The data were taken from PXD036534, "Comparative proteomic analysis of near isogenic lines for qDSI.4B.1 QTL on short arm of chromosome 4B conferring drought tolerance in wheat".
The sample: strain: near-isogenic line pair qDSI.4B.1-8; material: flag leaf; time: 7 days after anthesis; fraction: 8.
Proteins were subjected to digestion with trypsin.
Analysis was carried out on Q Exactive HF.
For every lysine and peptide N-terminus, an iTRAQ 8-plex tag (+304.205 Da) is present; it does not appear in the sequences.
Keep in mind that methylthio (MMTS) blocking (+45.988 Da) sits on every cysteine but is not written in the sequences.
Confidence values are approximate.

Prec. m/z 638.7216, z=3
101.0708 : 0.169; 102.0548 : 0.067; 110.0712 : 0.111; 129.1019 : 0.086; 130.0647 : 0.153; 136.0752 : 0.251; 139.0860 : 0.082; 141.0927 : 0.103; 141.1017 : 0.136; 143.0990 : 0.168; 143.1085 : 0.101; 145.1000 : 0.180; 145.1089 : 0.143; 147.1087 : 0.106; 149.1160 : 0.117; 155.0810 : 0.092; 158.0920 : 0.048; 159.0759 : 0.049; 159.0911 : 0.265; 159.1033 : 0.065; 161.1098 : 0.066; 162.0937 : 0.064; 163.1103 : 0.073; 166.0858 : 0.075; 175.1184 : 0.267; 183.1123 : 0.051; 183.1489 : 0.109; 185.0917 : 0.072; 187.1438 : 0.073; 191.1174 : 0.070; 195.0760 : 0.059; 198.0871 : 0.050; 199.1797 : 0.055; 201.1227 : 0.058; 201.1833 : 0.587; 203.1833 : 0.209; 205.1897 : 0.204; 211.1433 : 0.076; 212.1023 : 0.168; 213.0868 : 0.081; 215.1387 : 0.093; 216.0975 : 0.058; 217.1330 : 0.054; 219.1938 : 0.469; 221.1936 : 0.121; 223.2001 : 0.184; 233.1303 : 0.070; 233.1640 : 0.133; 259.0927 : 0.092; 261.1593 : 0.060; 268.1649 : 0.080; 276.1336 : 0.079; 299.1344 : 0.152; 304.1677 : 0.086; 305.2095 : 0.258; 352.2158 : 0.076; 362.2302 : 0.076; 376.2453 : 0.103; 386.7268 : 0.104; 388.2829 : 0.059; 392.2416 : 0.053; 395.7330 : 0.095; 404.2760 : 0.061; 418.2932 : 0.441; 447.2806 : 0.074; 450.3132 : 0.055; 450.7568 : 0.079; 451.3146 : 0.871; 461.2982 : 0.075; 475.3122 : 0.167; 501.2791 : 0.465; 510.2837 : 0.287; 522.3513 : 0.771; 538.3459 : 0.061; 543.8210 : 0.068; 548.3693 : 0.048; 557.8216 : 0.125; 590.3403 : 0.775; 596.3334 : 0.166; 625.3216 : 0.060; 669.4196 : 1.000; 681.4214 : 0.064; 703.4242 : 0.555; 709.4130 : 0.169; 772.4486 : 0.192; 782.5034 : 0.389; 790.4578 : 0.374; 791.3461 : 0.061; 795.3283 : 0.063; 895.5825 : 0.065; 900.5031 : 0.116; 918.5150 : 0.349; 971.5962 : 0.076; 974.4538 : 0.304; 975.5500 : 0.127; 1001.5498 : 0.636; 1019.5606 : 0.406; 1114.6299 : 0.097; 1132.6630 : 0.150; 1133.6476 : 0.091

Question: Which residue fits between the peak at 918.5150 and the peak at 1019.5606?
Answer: A residue mass of 101.0477, that of threonine (T), matches the observed gap of 101.0456.

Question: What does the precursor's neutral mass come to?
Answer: The m/z less the proton mass (1.00728), all multiplied by 3, is 1913.143 Da.

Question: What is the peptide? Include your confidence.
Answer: LGDLSQTLIFAK 0.99

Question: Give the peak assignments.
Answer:
* 101.0708 = Q immonium
* 183.1123 = internal-LS-H2O
* 187.1438 = internal-TL-CO
* 198.0871 = internal-SQ-H2O
* 201.1227 = internal-LS
* 215.1387 = internal-TL
* 216.0975 = internal-SQ
* 233.1640 = internal-IF-CO
* 261.1593 = internal-IF
* 305.2095 = cleaved tag
* 418.2932 = b1
* 451.3146 = y1
* 475.3122 = b2
* 522.3513 = y2
* 590.3403 = b3
* 669.4196 = y3
* 703.4242 = b4
* 772.4486 = b5-H2O
* 782.5034 = y4
* 790.4578 = b5
* 895.5825 = y5
* 900.5031 = b6-H2O
* 918.5150 = b6
* 1001.5498 = b7-H2O
* 1019.5606 = b7
* 1114.6299 = b8-H2O

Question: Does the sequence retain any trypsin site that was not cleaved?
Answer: No missed cleavages.